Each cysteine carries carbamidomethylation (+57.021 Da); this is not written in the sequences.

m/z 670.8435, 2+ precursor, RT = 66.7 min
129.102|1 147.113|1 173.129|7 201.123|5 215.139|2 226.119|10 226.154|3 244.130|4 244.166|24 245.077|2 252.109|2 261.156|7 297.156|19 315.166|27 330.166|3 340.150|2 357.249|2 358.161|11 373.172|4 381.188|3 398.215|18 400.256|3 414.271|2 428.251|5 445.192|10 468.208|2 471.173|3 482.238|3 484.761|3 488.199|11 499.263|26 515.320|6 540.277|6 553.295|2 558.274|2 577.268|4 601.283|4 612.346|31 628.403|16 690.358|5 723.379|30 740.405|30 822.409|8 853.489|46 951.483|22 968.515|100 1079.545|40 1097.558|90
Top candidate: (carb)-SLEDLQLTHNK [85%]
PTMs: carbamylation on the N-terminus
Formula: C56H93N17O21
Error: -0.6 ppm
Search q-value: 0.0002
Species: Homo sapiens
Order taken from the database: S1-L2
Peak annotations: 129.10 y(1)-H2O; 147.11 y(1); 215.14 int LT; 226.12 b(2)-H2O; 244.13 b(2); 245.08 int ED; 252.11 int HN; 261.16 y(2); 340.15 int LED-H2O; 358.16 int LED; 373.17 b(3); 381.19 y(3)-NH3; 398.22 y(3); 482.24 y(4)-NH3; 484.76 y(8)^2; 488.20 b(4); 499.26 y(4); 540.28 y(9)-H2O^2; 601.28 b(5); 612.35 y(5); 723.38 y(6)-NH3; 740.41 y(6); 853.49 y(7); 951.48 y(8)-NH3; 968.52 y(8); 1079.55 y(9)-H2O; 1097.56 y(9)

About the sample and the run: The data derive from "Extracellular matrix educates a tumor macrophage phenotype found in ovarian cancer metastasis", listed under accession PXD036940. The sample derives from Homo sapiens. Conditions of this sample: clinical group: ovarian cancer metastasis; extract: ECM enrichment, urea solubilization, trypsin digest. Protein digestion was performed with trypsin. Spectrometer: Q Exactive.